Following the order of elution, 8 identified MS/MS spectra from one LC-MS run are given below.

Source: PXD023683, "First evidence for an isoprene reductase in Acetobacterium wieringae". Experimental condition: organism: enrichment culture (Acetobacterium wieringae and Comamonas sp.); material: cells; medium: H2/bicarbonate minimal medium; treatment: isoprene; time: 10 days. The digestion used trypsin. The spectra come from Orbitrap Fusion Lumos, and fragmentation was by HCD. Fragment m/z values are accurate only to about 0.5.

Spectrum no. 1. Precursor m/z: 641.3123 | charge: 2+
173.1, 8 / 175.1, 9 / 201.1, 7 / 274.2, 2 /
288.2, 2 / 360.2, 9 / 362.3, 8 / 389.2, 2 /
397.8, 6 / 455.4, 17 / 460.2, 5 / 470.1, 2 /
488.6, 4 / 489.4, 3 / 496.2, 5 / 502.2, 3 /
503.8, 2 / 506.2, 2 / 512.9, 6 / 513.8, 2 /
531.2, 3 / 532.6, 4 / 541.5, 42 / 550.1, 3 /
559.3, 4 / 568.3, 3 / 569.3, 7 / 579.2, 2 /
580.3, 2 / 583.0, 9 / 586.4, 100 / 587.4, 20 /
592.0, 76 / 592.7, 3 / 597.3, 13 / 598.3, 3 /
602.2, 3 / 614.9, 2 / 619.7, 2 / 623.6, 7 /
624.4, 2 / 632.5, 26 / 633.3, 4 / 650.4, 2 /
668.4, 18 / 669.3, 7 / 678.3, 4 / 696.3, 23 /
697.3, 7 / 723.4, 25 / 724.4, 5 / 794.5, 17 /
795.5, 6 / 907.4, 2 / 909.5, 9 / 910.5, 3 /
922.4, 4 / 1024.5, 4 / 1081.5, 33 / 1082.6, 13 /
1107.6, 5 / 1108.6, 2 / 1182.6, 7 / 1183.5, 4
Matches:
  VTGDDAHPEGKR, 0.99
Assigned peaks: 173.1 is a2; 175.1 is y1; 201.1 is b2; 360.2 is y3; 362.3 is y6(2+); 455.4 is y8(2+); 460.2 is a5; 512.9 is y9(2+); 531.2 is a6; 541.5 is y10(2+); 559.3 is b6; 568.3 is y5-18; 569.3 is y5-17; 583.0 is y11-18(2+); 586.4 is y5; 587.4 is y5 iso1; 592.0 is y11(2+); 632.5 is precursor-18(2+); 668.4 is a7; 678.3 is b7-18; 696.3 is b7; 697.3 is b7 iso1; 723.4 is y6; 724.4 is y6 iso1; 794.5 is y7; 795.5 is y7 iso1; 909.5 is y8; 910.5 is y8 iso1; 922.4 is b9; 1024.5 is y9; 1081.5 is y10; 1082.6 is y10 iso1; 1107.6 is b11; 1108.6 is b11 iso1; 1182.6 is y11; 1183.5 is y11 iso1

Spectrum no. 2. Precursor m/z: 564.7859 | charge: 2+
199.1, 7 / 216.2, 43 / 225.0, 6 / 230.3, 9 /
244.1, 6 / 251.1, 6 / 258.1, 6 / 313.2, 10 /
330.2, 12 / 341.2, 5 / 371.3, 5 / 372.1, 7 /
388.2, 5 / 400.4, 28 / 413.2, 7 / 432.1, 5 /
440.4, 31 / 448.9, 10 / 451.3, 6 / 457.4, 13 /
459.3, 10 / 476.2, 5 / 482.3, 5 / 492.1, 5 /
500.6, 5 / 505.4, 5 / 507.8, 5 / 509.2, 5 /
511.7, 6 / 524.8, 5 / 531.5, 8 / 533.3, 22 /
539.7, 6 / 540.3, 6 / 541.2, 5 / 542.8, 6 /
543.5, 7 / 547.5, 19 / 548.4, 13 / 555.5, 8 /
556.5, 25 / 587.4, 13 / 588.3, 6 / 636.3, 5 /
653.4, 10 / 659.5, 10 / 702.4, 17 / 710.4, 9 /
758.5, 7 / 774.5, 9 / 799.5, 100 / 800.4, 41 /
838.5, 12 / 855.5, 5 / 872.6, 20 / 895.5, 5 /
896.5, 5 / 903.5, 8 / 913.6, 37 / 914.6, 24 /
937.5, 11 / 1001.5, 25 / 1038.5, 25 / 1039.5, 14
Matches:
  TNNPDQAQIK, 0.99
Assigned peaks: 199.1 is b2-17; 216.2 is b2; 313.2 is b3-17; 330.2 is b3; 371.3 is y3-17; 388.2 is y3; 400.4 is y7(2+); 457.4 is y8(2+); 459.3 is y4; 587.4 is y5; 588.3 is y5 iso1; 653.4 is b6-17; 702.4 is y6; 799.5 is y7; 800.4 is y7 iso1; 895.5 is y8-18; 896.5 is y8-17; 913.6 is y8; 914.6 is y8 iso1

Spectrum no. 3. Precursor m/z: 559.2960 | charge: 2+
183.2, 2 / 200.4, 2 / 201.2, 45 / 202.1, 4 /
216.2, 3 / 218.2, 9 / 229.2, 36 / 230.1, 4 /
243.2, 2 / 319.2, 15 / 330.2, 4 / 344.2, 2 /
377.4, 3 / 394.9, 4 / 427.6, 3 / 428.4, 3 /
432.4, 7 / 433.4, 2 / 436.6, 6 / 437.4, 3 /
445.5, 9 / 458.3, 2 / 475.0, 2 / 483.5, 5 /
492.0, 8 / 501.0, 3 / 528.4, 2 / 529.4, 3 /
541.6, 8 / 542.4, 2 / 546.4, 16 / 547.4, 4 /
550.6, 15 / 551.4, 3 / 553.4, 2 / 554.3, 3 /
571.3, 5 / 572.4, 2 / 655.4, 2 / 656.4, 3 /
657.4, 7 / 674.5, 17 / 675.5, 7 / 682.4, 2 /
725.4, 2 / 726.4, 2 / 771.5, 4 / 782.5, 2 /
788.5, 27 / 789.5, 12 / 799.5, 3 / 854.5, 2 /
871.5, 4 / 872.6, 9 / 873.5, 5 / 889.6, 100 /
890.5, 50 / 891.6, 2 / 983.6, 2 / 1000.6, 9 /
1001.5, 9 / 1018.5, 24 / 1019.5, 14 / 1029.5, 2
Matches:
  VETNQNLTAK, 0.99
Assigned peaks: 201.2 is a2; 218.2 is y2; 229.2 is b2; 319.2 is y3; 330.2 is b3; 432.4 is y4; 433.4 is y4 iso1; 445.5 is y8(2+); 528.4 is y5-18; 529.4 is y5-17; 546.4 is y5; 547.4 is y5 iso1; 550.6 is precursor-18(2+); 554.3 is b5-18; 572.4 is b5; 656.4 is y6-18; 657.4 is y6-17; 674.5 is y6; 675.5 is y6 iso1; 782.5 is b7-17; 788.5 is y7; 789.5 is y7 iso1; 799.5 is b7; 871.5 is y8-18; 872.6 is y8-17 or a8; 889.6 is y8; 890.5 is y8 iso1; 1000.6 is y9-18; 1018.5 is y9; 1019.5 is y9 iso1

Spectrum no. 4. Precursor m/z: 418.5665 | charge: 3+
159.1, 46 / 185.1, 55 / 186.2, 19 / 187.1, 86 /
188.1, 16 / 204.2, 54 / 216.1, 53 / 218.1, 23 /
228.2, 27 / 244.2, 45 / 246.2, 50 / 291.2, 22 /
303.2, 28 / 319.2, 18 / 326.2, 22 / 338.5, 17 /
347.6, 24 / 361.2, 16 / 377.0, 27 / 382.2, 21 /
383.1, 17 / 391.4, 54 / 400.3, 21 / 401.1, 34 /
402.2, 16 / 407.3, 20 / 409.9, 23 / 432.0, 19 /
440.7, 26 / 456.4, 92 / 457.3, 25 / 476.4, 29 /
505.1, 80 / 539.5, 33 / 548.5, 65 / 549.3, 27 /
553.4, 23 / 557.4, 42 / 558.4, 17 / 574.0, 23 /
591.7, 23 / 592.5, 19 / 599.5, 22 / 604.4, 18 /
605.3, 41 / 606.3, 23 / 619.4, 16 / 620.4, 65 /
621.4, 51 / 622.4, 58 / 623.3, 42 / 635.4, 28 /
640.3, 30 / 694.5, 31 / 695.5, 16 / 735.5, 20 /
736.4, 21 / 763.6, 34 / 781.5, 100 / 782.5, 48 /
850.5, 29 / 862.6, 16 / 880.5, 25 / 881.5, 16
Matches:
  ASSGAVSHTPIVK, 0.99
Assigned peaks: 159.1 is b2; 218.1 is a3; 246.2 is y2; 303.2 is b4; 391.4 is y7(2+); 440.7 is y8(2+); 456.4 is y4; 457.3 is y4 iso1; 476.4 is y9(2+); 505.1 is y10(2+) or b11(2+); 548.5 is y11(2+); 557.4 is y5; 558.4 is y5 iso1; 694.5 is y6; 695.5 is y6 iso1; 781.5 is y7; 782.5 is y7 iso1; 862.6 is y8-18; 880.5 is y8; 881.5 is y8 iso1

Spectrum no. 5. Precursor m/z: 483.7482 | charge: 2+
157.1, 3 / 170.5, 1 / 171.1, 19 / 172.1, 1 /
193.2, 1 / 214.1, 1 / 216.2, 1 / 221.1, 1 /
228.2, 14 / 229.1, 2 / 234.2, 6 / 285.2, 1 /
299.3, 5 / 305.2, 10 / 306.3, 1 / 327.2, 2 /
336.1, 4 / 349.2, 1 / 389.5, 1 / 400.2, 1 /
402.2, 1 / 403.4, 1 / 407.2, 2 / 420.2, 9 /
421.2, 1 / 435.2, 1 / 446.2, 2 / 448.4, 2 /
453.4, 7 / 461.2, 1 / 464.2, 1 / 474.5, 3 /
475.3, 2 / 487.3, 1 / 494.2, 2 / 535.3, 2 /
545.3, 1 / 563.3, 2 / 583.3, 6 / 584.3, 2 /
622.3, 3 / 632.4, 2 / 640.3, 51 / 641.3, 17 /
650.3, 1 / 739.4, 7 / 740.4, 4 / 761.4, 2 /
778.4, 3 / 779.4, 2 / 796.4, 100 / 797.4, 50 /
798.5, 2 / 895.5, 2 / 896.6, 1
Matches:
  AVGVGYDASK, 0.99
Assigned peaks: 171.1 is b2; 228.2 is b3; 234.2 is y2; 299.3 is a4; 305.2 is y3; 420.2 is y4; 421.2 is y4 iso1; 583.3 is y5; 584.3 is y5 iso1; 622.3 is y6-18; 640.3 is y6; 641.3 is y6 iso1; 739.4 is y7; 740.4 is y7 iso1; 778.4 is y8-18; 796.4 is y8; 797.4 is y8 iso1; 895.5 is y9; 896.6 is y9 iso1

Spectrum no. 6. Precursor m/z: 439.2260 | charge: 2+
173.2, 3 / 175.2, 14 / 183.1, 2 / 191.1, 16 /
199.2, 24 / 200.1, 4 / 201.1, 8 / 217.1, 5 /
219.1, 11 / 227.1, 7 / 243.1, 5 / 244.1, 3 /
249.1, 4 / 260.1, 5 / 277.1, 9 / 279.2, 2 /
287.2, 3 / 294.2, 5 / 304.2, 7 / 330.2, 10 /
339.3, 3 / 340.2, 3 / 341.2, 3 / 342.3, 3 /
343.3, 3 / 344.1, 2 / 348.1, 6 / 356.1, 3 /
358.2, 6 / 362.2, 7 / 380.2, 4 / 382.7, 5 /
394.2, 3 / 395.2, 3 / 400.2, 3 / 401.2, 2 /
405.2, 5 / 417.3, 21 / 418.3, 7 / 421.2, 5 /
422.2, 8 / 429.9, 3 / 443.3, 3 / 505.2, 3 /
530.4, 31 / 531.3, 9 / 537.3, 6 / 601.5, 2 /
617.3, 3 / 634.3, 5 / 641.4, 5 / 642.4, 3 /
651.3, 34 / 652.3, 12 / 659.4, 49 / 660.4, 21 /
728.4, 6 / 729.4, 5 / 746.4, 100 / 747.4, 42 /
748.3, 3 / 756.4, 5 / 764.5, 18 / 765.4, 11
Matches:
  MSEIIER, 0.99
Assigned peaks: 175.2 is y1; 191.1 is a2; 201.1 is b2-18; 219.1 is b2; 287.2 is y2-17; 304.2 is y2; 330.2 is b3-18; 348.1 is b3; 417.3 is y3; 418.3 is y3 iso1; 530.4 is y4; 531.3 is y4 iso1; 641.4 is y5-18; 659.4 is y5; 660.4 is y5 iso1; 746.4 is y6; 747.4 is y6 iso1

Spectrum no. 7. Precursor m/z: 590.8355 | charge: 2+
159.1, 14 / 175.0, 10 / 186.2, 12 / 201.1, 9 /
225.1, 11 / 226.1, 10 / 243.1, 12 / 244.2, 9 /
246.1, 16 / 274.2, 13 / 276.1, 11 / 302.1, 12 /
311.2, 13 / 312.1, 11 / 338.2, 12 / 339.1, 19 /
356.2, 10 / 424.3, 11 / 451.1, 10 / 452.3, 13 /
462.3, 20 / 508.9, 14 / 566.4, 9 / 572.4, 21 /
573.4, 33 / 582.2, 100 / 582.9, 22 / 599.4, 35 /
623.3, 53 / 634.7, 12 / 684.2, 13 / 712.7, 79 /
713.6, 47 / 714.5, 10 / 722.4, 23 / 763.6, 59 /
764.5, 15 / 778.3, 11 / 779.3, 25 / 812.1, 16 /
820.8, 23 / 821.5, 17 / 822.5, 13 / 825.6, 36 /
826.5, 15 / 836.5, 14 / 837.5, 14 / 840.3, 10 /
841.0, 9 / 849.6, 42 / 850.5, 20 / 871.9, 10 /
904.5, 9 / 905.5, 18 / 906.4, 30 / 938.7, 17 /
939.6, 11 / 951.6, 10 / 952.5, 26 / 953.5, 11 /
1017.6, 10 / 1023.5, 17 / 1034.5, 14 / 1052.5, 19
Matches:
  QNIIIHSVEK, 0.99
Assigned peaks: 225.1 is b2-18; 243.1 is b2; 276.1 is y2; 338.2 is b3-18; 356.2 is b3; 452.3 is b4-17; 462.3 is y4; 582.2 is precursor-18(2+); 599.4 is y5; 712.7 is y6; 713.6 is y6 iso1; 825.6 is y7; 826.5 is y7 iso1; 905.5 is b8; 938.7 is y8; 939.6 is y8 iso1; 1017.6 is b9-17; 1034.5 is b9; 1052.5 is y9

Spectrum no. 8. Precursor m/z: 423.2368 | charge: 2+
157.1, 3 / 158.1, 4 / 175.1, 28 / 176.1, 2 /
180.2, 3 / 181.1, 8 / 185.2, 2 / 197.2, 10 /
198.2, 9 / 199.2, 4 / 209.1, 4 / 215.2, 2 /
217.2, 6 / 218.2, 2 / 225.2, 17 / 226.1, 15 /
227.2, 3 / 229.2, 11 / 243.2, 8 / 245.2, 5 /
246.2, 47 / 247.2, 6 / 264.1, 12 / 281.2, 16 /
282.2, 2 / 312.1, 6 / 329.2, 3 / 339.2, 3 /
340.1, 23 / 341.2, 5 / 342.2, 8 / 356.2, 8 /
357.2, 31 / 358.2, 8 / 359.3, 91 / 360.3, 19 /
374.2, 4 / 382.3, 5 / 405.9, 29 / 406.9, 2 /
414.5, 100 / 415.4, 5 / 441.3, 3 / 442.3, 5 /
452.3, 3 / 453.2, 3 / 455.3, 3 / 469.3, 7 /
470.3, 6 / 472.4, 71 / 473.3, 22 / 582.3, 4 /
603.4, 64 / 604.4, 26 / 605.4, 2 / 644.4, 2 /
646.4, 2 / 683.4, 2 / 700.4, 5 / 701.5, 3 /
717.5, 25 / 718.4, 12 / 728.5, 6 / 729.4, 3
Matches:
  QNMLIAR, 0.99
Assigned peaks: 157.1 is y1-18; 158.1 is y1-17; 175.1 is y1; 215.2 is a2; 225.2 is b2-18; 229.2 is y2-17; 243.2 is b2; 246.2 is y2; 342.2 is y3-17; 356.2 is b3-18; 357.2 is b3-17; 358.2 is b3-17 iso1; 359.3 is y3; 360.3 is y3 iso1; 374.2 is b3; 414.5 is precursor-18(2+); 455.3 is y4-17; 469.3 is b4-18; 472.4 is y4; 473.3 is y4 iso1; 582.3 is b5-18; 603.4 is y5; 604.4 is y5 iso1; 700.4 is y6-17; 701.5 is y6-17 iso1; 717.5 is y6; 718.4 is y6 iso1